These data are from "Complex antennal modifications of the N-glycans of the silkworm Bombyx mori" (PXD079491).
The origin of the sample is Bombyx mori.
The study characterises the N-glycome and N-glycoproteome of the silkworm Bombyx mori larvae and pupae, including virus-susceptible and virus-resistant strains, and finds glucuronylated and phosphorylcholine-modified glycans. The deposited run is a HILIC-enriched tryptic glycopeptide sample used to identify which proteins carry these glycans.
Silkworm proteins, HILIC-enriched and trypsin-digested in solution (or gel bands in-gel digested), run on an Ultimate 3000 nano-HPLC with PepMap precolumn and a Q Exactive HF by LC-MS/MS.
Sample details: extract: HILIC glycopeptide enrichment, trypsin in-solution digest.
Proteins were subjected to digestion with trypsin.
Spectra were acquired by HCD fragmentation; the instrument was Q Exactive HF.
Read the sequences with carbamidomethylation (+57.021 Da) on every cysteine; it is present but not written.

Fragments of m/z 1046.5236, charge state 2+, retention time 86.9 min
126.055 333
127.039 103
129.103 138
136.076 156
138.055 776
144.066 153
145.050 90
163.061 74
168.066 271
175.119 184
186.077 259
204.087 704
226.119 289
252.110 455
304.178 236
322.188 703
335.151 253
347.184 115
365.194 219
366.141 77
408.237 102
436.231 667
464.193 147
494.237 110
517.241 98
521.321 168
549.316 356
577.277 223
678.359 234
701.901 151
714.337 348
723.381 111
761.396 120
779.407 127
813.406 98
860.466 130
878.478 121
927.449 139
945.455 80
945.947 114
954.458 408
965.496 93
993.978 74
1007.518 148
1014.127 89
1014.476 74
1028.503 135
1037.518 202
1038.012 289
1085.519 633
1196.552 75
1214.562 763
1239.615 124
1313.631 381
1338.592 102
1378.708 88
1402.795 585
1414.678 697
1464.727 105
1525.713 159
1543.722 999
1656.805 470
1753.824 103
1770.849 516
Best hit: ALHNIETVEGTNVHLECR
Match probability: 0.99
Competing matches: n/a
Mods: only the fixed ones; Elemental formula: C87H142N28O30S; Calculated monoisotopic mass: 2091.0167 Da; Precursor error: +7.6 ppm; Explained intensity: 69%; Bond coverage: 16 of 17; Protein match: KETTIN (Bmkettin, Q8T103); Protein positions: 1317-1334; Taxon: Bombyx mori; Measured neutral mass: 2091.033 Da; Residues whose order the peaks leave open: A1-L2
Identified fragments:
mz,ion
175.119,y1
335.151,y2
464.193,y3
577.277,y4
714.337,y5
813.406,y6
927.449,y7
1028.503,y8
1085.519,y9
1214.562,y10
1313.631,y11
1414.678,y12
1543.722,y13
1656.805,y14
1770.849,y15
954.458,y16^2
322.188,b3
436.231,b4
549.316,b5
678.359,b6
779.407,b7
878.478,b8
1007.518,b9
1378.708,b13
1196.552,y10-H2O
1525.713,y13-H2O
1753.824,y15-NH3
945.455,y16-H2O^2
945.947,y16-NH3^2
304.178,b3-H2O
761.396,b7-H2O
860.466,b8-H2O
408.237,a4
521.321,a5
1037.518,precursor-H2O^2
1038.012,precursor-NH3^2
252.110,internal HN
365.194,internal LHN
494.237,internal HNIE